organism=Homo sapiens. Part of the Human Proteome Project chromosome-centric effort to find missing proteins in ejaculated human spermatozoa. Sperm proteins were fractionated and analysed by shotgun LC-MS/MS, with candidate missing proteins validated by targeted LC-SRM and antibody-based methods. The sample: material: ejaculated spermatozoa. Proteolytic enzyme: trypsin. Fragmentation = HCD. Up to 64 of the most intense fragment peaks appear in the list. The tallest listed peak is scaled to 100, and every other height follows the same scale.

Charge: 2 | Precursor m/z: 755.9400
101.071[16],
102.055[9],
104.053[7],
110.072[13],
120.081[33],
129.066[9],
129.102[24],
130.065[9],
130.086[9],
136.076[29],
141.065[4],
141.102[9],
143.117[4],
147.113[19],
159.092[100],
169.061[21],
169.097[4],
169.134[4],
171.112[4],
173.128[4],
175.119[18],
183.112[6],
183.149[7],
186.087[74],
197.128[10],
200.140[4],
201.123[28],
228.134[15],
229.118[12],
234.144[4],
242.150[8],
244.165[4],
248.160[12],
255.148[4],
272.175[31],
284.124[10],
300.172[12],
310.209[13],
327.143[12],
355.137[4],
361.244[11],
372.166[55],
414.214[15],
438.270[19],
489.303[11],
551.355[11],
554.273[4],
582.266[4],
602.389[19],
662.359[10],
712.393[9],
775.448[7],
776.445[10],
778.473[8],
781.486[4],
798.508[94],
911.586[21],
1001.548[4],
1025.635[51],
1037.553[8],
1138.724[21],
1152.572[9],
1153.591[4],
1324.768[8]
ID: GQWINLPVLQLTK at M+1
Conf.: fairly high, 90%
PTMs: none
Molecular formula: C71H116N18O18
Calculated mass: 1508.8715 Da
Protein: Aladin (AAAS, Q9NRG9)
Location: 40-52
Species: Homo sapiens
Residues the ladder does not order: G1-Q2, P7-V8
Marked peaks: 147.113 (y1) | 248.160 (y2) | 361.244 (y3) | 489.303 (y4) | 602.389 (y5) | 798.508 (y7) | 911.586 (y8) | 1025.635 (y9) | 1138.724 (y10) | 186.087 (b2) | 372.166 (b3) | 129.102 (y1-H2O) | 130.086 (y1-NH3) | 781.486 (y7-NH3) | 169.061 (b2-NH3) | 355.137 (b3-NH3) | 582.266 (b5-NH3) | 169.134 (internal PV-CO) | 197.128 (internal PV) | 200.140 (internal IN-CO) | 228.134 (internal IN) | 242.150 (internal LQ) | 272.175 (internal WI-CO) | 300.172 (internal WI) | 414.214 (internal WIN) | 438.270 (internal INLP) | 551.355 (internal PVLQL) | 101.071 (Q immonium) | 159.092 (W immonium)